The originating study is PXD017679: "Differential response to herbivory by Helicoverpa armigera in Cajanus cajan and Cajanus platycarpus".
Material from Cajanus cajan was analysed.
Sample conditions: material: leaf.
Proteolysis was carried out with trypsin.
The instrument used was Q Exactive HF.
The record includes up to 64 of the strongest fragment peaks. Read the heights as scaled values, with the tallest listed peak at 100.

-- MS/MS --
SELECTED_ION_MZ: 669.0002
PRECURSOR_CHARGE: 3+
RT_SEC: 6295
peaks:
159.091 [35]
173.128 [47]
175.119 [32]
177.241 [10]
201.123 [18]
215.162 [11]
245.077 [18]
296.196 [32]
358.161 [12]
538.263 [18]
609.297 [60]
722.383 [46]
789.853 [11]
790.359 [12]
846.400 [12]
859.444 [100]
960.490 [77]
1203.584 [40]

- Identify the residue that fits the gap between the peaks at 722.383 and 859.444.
  Measured gap 137.061 versus residue mass 137.059: a match to histidine (H).

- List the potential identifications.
  - LSLLDEMGWTHLAAYER [99%]

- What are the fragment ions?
  159.091 is immonium W, 173.128 is a_2, 175.119 is y_1, 201.123 is b_2, 245.077 is int(DE), 296.196 is b_3-18, 358.161 is int(LDE), 538.263 is y_4, 609.297 is y_5, 722.383 is y_6, 789.853 is y_13^2+, 790.359 is y_13^2+ 13C, 846.400 is y_14^2+, 859.444 is y_7, 960.490 is y_8, 1203.584 is y_10